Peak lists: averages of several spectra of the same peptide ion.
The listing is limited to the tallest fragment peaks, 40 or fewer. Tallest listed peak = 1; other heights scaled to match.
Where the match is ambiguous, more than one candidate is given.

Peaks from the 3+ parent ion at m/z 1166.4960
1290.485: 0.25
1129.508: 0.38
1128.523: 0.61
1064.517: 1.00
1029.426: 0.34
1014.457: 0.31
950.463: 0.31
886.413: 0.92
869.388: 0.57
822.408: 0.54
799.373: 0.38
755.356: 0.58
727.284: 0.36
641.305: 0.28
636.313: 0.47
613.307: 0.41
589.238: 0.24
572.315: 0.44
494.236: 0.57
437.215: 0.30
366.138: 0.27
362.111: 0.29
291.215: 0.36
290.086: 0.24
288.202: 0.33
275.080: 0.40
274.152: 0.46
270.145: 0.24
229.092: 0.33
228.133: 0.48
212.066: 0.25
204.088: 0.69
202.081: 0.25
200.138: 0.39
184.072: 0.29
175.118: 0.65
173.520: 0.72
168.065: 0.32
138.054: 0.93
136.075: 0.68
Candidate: (itraq4)-EYGFNNC(cam)M(ox)NYTNINC(cam)SNINQSYSNM(ox)IR, probability 99%
Mods: an iTRAQ 4-plex tag on the N-terminus, carbamidomethylation on C7, oxidation on M8, carbamidomethylation on C15 and oxidation on M25; Elemental formula: C141[13C]3H217N42[15N]O51S4; Bonds covered: 15 of 26; Residues the ladder does not order: M8-N9, Y10-I18, S23-M25
Assignments:
175.118  y(1)
288.202  y(2)
636.313  y(5)
799.373  y(6)
886.413  y(7)
1014.457  y(8)
1128.523  y(9)
274.152  b(1)
437.215  b(2)
494.236  b(3)
641.305  b(4)
755.356  b(5)
869.388  b(6)
1029.426  b(7)
1290.485  b(9)
572.315  y(5)-CH4SO
822.408  y(7)-CH4SO
950.463  y(8)-CH4SO
1064.517  y(9)-CH4SO
613.307  a(4)
184.072  internal SN-H2O
200.138  internal NI-CO
202.081  internal SN
228.133  internal NI
229.092  internal NN
275.080  internal NC(cam)
362.111  internal NC(cam)S
136.075  Imm-Y
1129.508  y(9) 13C

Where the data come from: Species of origin: Plasmodium falciparum. The method of fragmentation was HCD.